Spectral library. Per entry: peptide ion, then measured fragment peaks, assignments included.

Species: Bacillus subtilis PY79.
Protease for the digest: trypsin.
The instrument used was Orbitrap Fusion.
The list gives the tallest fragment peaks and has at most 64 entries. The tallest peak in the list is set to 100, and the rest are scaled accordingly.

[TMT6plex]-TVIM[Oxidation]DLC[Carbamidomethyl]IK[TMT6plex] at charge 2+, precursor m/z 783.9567
MZ=110.071|INT=3.2; MZ=120.081|INT=1.4;
MZ=176.160|INT=5.3; MZ=188.160|INT=3.9;
MZ=230.171|INT=31.6 [tag ion]; MZ=248.181|INT=8.2;
MZ=259.266|INT=100.0; MZ=273.213|INT=3.3;
MZ=287.192|INT=2.0; MZ=301.208|INT=6.2;
MZ=303.224|INT=4.1 [a(1)]; MZ=331.219|INT=12.0 [b(1)];
MZ=376.277|INT=18.6 [y(1)]; MZ=386.262|INT=1.4;
MZ=402.293|INT=7.6 [a(2)]; MZ=412.277|INT=1.9 [b(2)-H2O];
MZ=414.293|INT=2.9; MZ=430.288|INT=13.4 [b(2)];
MZ=432.303|INT=1.3; MZ=473.330|INT=5.2;
MZ=475.346|INT=2.8; MZ=489.362|INT=5.0 [y(2)];
MZ=491.268|INT=1.2; MZ=515.377|INT=9.0 [a(3)];
MZ=529.320|INT=9.1; MZ=543.372|INT=8.2 [b(3)];
MZ=588.430|INT=1.4; MZ=626.410|INT=2.6 [b(4)-CH4SO];
MZ=649.393|INT=6.5 [y(3)]; MZ=656.459|INT=1.2;
MZ=687.428|INT=1.6; MZ=703.403|INT=5.1;
MZ=714.427|INT=1.7; MZ=741.437|INT=13.6 [b(5)-CH4SO];
MZ=762.477|INT=10.8 [y(4)]; MZ=805.436|INT=2.2 [b(5)];
MZ=831.445|INT=1.6; MZ=843.469|INT=3.1;
MZ=854.521|INT=3.7 [b(6)-CH4SO]; MZ=877.504|INT=5.1 [y(5)];
MZ=903.487|INT=1.3; MZ=923.540|INT=1.4;
MZ=960.540|INT=8.6 [y(6)-CH4SO]; MZ=978.514|INT=1.2;
MZ=986.559|INT=2.2; MZ=1014.552|INT=5.9 [b(7)-CH4SO];
MZ=1037.620|INT=3.2; MZ=1045.579|INT=2.0;
MZ=1073.625|INT=6.5 [y(7)-CH4SO]; MZ=1091.597|INT=1.5;
MZ=1094.571|INT=1.5; MZ=1127.636|INT=1.4 [b(8)-CH4SO];
MZ=1145.646|INT=1.2; MZ=1153.650|INT=1.5;
MZ=1172.693|INT=3.9 [y(8)-CH4SO]; MZ=1273.740|INT=2.7;
MZ=1327.752|INT=1.4; MZ=1344.769|INT=20.1;
MZ=1408.804|INT=2.7; MZ=1409.798|INT=3.1;
MZ=1445.838|INT=1.8; MZ=1484.894|INT=2.1;
MZ=1502.905|INT=37.4; MZ=1551.880|INT=1.9
Chance of being right: 0.99

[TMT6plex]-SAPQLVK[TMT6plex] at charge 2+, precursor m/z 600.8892
MZ=110.071|INT=2.4; MZ=136.076|INT=1.4;
MZ=150.111|INT=1.1; MZ=157.097|INT=1.0;
MZ=159.133|INT=1.0; MZ=176.160|INT=5.5;
MZ=178.231|INT=1.5; MZ=185.092|INT=1.3;
MZ=188.160|INT=3.9; MZ=226.119|INT=6.1;
MZ=230.171|INT=29.8 [tag ion]; MZ=248.181|INT=9.3;
MZ=254.114|INT=3.0; MZ=259.265|INT=100.0;
MZ=272.125|INT=1.2; MZ=287.192|INT=1.2;
MZ=289.208|INT=5.4 [a(1)]; MZ=299.192|INT=1.1;
MZ=315.265|INT=1.2; MZ=317.203|INT=18.1 [b(1)];
MZ=329.239|INT=1.1; MZ=339.204|INT=5.7 [int. PQL];
MZ=342.235|INT=1.1; MZ=360.245|INT=12.9 [a(2)];
MZ=370.230|INT=1.7 [b(2)-H2O]; MZ=376.277|INT=21.5 [y(1)];
MZ=388.240|INT=17.4 [b(2)]; MZ=433.299|INT=1.3;
MZ=437.287|INT=1.2; MZ=438.272|INT=2.0 [int. PQLV];
MZ=466.299|INT=1.3; MZ=475.273|INT=2.6;
MZ=475.345|INT=12.1 [y(2)]; MZ=485.294|INT=1.6 [b(3)];
MZ=520.331|INT=3.2; MZ=560.362|INT=1.9;
MZ=585.358|INT=3.1 [a(4)]; MZ=588.358|INT=2.2;
MZ=588.430|INT=10.9 [y(3)]; MZ=613.353|INT=11.7 [b(4)];
MZ=655.410|INT=4.3; MZ=667.399|INT=3.7;
MZ=698.442|INT=4.1 [a(5)]; MZ=699.459|INT=2.2 [y(4)-NH3];
MZ=716.489|INT=3.7 [y(4)]; MZ=726.438|INT=13.6 [b(5)];
MZ=797.510|INT=1.7 [a(6)]; MZ=813.542|INT=27.9 [y(5)];
MZ=825.505|INT=7.6 [b(6)]; MZ=830.463|INT=3.6;
MZ=843.517|INT=1.4; MZ=884.578|INT=6.7 [y(6)];
MZ=971.611|INT=6.0; MZ=1025.627|INT=4.6;
MZ=1042.643|INT=37.4; MZ=1182.765|INT=3.6;
MZ=1200.774|INT=70.4 [precursor]
Chance of being right: 0.99